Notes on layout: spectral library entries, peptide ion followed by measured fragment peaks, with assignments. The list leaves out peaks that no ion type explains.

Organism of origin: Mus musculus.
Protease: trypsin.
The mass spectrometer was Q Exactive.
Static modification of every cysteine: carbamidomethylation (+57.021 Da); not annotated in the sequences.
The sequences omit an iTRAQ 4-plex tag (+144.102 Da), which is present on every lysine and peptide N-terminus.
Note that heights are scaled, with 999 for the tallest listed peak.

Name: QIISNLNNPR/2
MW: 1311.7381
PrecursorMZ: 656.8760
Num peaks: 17
145.108 570 tag ion
158.092 164 y1-NH3
175.119 346 y1
245.173 242 a1
255.145 671 y2-NH3
272.172 545 y2
273.168 975 b1
369.188 185 y3-NH3
386.252 491 b2
482.309 148 b3-NH3
499.336 188 b3
648.364 252 parent-NH3++
700.412 159 b5
727.384 175 y6
814.417 836 y7
927.502 999 y8
1040.585 819 y9
Assignment confidence: 99%

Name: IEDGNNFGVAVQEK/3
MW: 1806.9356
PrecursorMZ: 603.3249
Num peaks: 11
120.081 675 immonium F
145.108 656 tag ion
291.215 999 y1
402.246 282 y2-H2O
420.258 258 y2
502.264 229 b3
531.290 277 y3-NH3
673.328 243 b5
718.423 255 y5
787.371 475 b6
991.462 235 b8
Assignment confidence: 90%

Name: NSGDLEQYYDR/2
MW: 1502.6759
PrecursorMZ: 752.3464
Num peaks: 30
136.076 352 immonium Y
145.109 328 tag ion
158.092 103 y1-NH3
175.119 999 y1
231.157 112 a1
240.098 50 int EQ-H2O
258.109 69 int EQ
259.152 214 b1
260.088 52 int SGD
273.119 131 y2-NH3
279.097 59 int YD
290.145 71 y2
371.192 68 int LEQ
403.205 74 b3
436.182 112 y3-NH3
453.209 129 y3
501.205 112 b4-NH3
518.233 662 b4
599.247 78 y4-NH3
616.271 141 y4
631.319 181 b5
727.304 112 y5-NH3
744.331 277 y5
760.360 240 b6
873.374 125 y6
888.418 179 b7
986.458 576 y7
1101.486 64 y8
1158.507 133 y9
1245.537 326 y10
Assignment confidence: 99%

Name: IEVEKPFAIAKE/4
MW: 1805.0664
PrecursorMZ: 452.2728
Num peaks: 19
120.081 108 immonium F
145.109 242 tag ion
148.061 71 y1
258.193 85 b1
344.241 138 int AK
387.236 119 b2
402.246 168 y2-H2O
420.257 398 y2
435.271 53 b5-H2O++
444.276 999 b5++
486.304 133 b3
491.295 735 y3
501.315 81 int VEK
566.337 567 b7++
587.858 135 y8-NH3++
601.855 229 b8++
604.379 154 y4
615.348 106 b4
630.358 70 int EVEK
Assignment confidence: 99%